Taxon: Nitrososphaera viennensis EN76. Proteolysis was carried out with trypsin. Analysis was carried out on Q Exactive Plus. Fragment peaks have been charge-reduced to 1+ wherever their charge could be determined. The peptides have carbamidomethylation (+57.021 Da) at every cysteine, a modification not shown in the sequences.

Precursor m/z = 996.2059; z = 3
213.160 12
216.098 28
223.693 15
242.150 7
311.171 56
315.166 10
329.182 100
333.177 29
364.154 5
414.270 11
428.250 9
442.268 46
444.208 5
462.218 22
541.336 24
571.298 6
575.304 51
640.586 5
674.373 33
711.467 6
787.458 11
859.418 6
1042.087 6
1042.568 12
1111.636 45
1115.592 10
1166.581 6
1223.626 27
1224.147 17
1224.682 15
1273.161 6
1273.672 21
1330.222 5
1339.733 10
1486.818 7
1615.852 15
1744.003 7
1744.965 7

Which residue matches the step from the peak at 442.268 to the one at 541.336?
A residue mass of 99.068, that of valine (V), matches the observed gap of 99.068.

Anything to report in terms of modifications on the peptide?
No.

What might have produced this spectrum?
LSQLVTDFPEIKEFDINPLLVLEEGK (confident, 99%)

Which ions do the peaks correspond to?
{"213.160": "internal-LV", "216.098": "internal-SQ", "242.150": "internal-QL", "311.171": "b3-H2O", "315.166": "y3-H2O", "329.182": "b3", "333.177": "y3", "414.270": "a4", "428.250": "internal-SQLV", "442.268": "b4", "444.208": "y4-H2O", "462.218": "y4", "541.336": "b5", "575.304": "y5", "674.373": "y6", "787.458": "y7", "1042.087": "y18 2+", "1111.636": "y10", "1115.592": "y19 2+", "1223.626": "y21 2+", "1273.161": "y22 2+", "1339.733": "y12", "1486.818": "y13", "1615.852": "y14"}

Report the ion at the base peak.
The ion b3 accounts for m/z 329.182: the first 3 residues (LSQ), charge 1+.